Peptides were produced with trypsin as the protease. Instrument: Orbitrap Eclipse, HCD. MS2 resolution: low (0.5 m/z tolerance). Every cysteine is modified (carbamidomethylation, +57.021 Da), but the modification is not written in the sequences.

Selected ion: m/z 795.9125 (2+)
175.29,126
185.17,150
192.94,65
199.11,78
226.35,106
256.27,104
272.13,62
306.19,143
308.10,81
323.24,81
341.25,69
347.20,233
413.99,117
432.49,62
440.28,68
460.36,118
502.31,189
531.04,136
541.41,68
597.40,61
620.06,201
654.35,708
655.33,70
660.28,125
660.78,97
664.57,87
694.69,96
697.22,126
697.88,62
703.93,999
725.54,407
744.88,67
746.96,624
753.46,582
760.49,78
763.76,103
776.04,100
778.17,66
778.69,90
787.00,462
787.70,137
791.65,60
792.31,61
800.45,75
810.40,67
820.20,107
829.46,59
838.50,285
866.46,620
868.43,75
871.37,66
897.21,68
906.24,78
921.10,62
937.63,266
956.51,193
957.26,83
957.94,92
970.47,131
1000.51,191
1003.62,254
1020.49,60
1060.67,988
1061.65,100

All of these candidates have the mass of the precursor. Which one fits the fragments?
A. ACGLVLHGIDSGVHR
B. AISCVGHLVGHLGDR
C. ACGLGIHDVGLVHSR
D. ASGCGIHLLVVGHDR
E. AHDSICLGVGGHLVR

Answer: B (AISCVGHLVGHLGDR). Counting the matched b and y ions gives 3 for A, 20 for B, 2 for C, 2 for D and 2 for E.

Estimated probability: 0.99
Labelled peaks: 175.29 y1, 347.20 y3, 460.36 y4, 597.40 y5, 654.35 y6, 753.46 y7, 866.46 y8, 1003.62 y9, 502.31 y9(2+), 1060.67 y10, 531.04 y10(2+), 703.93 y13(2+), 760.49 y14(2+), 185.17 b2, 725.54 b7, 838.50 b8, 937.63 b9, 787.00 parent-18(2+), 655.33 y6 13C, 1061.65 y10 13C